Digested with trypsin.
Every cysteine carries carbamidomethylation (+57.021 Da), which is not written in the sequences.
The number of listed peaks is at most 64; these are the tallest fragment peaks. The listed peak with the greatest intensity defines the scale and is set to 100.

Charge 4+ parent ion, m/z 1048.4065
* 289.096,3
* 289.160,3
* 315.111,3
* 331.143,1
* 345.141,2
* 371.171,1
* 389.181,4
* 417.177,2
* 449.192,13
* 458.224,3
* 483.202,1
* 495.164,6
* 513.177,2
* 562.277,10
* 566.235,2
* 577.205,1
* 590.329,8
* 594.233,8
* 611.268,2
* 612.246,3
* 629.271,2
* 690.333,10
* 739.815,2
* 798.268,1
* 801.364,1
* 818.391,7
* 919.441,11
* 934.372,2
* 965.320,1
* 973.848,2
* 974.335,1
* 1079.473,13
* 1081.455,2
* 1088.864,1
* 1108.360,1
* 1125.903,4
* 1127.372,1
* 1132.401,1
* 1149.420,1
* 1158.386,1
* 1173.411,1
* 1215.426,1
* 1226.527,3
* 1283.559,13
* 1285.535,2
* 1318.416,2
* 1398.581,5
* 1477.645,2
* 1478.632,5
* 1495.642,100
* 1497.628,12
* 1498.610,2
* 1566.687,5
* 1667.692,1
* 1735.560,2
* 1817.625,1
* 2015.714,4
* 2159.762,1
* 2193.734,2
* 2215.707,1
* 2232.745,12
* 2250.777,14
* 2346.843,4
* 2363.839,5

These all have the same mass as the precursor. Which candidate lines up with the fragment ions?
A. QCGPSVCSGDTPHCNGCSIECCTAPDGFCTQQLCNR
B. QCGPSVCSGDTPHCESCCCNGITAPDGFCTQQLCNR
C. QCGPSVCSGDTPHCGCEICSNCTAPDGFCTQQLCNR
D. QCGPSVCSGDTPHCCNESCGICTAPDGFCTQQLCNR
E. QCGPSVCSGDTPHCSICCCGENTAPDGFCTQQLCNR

Best fit: D

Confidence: confident
What each peak is: b2+ (289.096) | y2+ (289.160) | int CGP (315.111) | int CGI (331.143) | int PDGF (417.177) | y3+ (449.192) | b5-NH3+ (513.177) | y4+ (562.277) | int PDGFC (577.205) | b6-H2O+ (611.268) | b6-NH3+ (612.246) | b6+ (629.271) | y5+ (690.333) | y12-NH3++ (739.815) | int PHCCNE (798.268) | y6-NH3+ (801.364) | y6+ (818.391) | y7+ (919.441) | b17-NH3++ (965.320) | b17++ (973.848) | y8+ (1079.473) | b19-NH3++ (1088.864) | b20++ (1125.903) | b11-NH3+ (1132.401) | b11+ (1149.420) | b21-H2O++ (1173.411) | y9+ (1226.527) | y10+ (1283.559) | y11+ (1398.581) | y12-H2O+ (1477.645) | y12-NH3+ (1478.632) | y12+ (1495.642) | y13+ (1566.687) | b16+ (1817.625) | b18-H2O+ (2015.714) | b19+ (2193.734) | b20-H2O+ (2232.745) | b20+ (2250.777) | b21-NH3+ (2346.843) | b21+ (2363.839)